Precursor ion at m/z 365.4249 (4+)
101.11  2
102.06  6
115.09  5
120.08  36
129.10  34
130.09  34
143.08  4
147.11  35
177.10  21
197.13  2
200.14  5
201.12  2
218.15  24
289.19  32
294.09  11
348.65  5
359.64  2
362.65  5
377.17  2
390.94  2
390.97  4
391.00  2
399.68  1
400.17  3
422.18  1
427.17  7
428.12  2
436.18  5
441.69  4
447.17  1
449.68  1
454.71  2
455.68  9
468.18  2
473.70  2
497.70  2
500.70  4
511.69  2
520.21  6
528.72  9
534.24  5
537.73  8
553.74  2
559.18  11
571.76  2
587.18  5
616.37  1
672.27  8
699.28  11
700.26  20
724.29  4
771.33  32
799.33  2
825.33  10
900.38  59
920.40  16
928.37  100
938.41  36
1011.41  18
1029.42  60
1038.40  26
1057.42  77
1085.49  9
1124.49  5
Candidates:
1. GFSQEIVEEIAAK with a calcium ion in place of two protons (+37.947 Da) (unlocalised) (90%)
Source protein: Ornithine carbamoyltransferase (argI, A0A0B7GUI7); Protein positions: 109-121; Neutral mass: 1457.670 Da
What each peak is: 928.37 [b8], 1057.42 [b9], 1029.42 [a9], 900.38 [a8], 120.08 [imm(F)], 147.11 [y1], 129.10 [y1-H2O], 130.09 [y1-NH3], 289.19 [y3], 771.33 [a7], 218.15 [y2], 177.10 [a2], 700.26 [b6], 559.18 [a5], 672.27 [a6], 102.06 [imm(E)], 115.09 [int AA-CO], 587.18 [b5], 200.14 [y2-H2O], 143.08 [int AA], 201.12 [y2-NH3], 101.11 [imm(K)], 799.33 [b7]

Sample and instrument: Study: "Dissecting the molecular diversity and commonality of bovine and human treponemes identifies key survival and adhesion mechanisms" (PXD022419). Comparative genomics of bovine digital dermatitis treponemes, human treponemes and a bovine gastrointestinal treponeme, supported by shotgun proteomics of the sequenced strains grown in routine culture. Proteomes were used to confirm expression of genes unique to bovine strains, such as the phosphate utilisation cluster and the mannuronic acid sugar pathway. Recorded for this sample: organism: Treponema phagedenis; material: cell pellet. Digestion: trypsin. Recorded on Q Exactive.